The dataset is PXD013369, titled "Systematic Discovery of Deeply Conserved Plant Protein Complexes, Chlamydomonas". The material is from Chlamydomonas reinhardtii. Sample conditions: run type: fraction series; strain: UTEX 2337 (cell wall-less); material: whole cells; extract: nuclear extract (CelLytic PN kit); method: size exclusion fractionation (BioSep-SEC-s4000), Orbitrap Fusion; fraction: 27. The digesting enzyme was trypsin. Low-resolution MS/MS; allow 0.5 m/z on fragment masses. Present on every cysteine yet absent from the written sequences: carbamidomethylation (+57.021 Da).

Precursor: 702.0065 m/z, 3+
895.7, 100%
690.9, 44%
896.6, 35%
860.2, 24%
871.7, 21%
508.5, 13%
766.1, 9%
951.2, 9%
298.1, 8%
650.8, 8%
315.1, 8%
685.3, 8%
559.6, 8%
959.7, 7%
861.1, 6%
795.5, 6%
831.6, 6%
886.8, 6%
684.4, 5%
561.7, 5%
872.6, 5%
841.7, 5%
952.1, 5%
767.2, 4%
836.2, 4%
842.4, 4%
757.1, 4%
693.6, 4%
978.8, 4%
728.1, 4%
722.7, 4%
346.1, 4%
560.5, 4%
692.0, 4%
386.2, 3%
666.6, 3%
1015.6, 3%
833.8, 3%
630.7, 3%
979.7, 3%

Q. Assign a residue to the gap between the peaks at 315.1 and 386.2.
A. For a gap of 71.1, the match is alanine (A), with residue mass 71.0.

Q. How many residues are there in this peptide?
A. 18 residues in total.

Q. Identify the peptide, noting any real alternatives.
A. WQAGMSIAEDPEEEKKQK
Certainty: firm
Could also be: n/a

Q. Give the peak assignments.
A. 895.7 y(16)++; 860.2 y(15)++; 508.5 y(8)++; 766.1 y(13)++; 298.1 b(2)-NH3; 315.1 b(2); 959.7 y(17)++; 831.6 y(14)++; 386.2 b(3); 1015.6 y(8)

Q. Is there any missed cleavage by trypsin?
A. 2 missed, following K15 and K16.